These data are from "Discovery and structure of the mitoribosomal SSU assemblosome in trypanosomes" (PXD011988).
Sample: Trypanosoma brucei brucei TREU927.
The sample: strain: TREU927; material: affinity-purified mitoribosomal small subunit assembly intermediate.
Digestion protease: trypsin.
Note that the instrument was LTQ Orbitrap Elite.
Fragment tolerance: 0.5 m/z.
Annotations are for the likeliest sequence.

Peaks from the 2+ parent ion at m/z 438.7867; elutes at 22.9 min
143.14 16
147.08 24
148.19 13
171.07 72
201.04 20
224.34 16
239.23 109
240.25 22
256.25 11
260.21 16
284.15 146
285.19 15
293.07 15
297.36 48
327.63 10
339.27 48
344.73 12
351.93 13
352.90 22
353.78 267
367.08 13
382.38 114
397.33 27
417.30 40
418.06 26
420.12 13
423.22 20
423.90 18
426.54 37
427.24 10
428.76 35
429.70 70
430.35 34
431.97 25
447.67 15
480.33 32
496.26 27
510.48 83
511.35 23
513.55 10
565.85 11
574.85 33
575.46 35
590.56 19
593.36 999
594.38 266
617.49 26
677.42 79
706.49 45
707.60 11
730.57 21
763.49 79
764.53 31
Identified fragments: 147.08 y1+ +K, 397.33 y3+ +HL, 496.26 y4+ +V, 593.36 y5+ +P, 297.36 y5++, 706.49 y6+ +L, 353.78 y6++, 763.49 y7+ +G, 382.38 y7++, 171.07 b2+ +LG, 284.15 b3+ +L, 480.33 b5+ +PV, 617.49 b6+ +H, 730.57 b7+ +L, 594.38 y5+ iso1, 707.60 y6+ iso1, 764.53 y7+ iso1
Match: LGLPVHLK
Match confidence: almost certain, 99%
Runners-up: none close
Theoretical neutral mass: 875.5593 Da | Cleavages seen: 7 of 7 | From protein: Kinteoplast poly(A) polymerase complex 1 subunit (Tb11.01.7510, Q381K1) | Protein's organism: Trypanosoma brucei | Observed mass: 875.559 Da